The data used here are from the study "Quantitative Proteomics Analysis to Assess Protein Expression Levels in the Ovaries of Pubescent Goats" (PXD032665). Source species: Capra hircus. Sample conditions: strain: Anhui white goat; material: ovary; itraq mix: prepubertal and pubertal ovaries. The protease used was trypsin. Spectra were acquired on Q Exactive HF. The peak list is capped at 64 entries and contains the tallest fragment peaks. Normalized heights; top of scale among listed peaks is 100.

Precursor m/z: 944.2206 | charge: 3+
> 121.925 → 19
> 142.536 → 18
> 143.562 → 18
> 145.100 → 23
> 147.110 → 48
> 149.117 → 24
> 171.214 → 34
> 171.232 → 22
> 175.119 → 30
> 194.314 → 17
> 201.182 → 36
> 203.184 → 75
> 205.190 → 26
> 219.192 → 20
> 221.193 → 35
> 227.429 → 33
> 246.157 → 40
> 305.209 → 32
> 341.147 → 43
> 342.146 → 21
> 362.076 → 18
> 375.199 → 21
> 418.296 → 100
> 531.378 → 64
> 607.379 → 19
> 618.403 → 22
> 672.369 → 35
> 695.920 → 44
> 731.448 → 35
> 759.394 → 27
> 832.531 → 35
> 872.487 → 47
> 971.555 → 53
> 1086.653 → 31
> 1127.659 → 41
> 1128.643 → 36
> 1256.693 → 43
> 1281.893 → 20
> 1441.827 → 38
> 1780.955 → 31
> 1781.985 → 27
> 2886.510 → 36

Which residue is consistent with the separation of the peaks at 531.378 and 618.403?
The observed gap, 87.025, agrees with the residue mass of serine (S), 87.032.

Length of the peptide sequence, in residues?
Residues: 21.

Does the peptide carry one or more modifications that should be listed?
Yes. Modification entry: an iTRAQ 8-plex tag on the N-terminus and an iTRAQ 8-plex tag on K4.

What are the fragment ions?
y1 at 175.119, y2 at 246.157, y3 at 375.199, y6 at 672.369, y7 at 759.394, y8 at 872.487, y9 at 971.555, y11 at 1127.659, y12 at 1256.693, y17 at 1780.955, b1 at 418.296, b2 at 531.378, b3 at 618.403, b7++ at 695.920, b8++ at 731.448, int(PQD) at 341.147

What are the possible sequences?
(itraq8)-LLSK(itraq8)PQDALEGVVLSPSLEAR
Conf.: high

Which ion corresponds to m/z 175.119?
That peak, m/z 175.119, is y1: the last residue (R), charge 1+.

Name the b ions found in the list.
b1, b2, b3, b7 and b8.

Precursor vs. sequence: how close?
Calculated m/z: 944.2214; error: -0.9 ppm.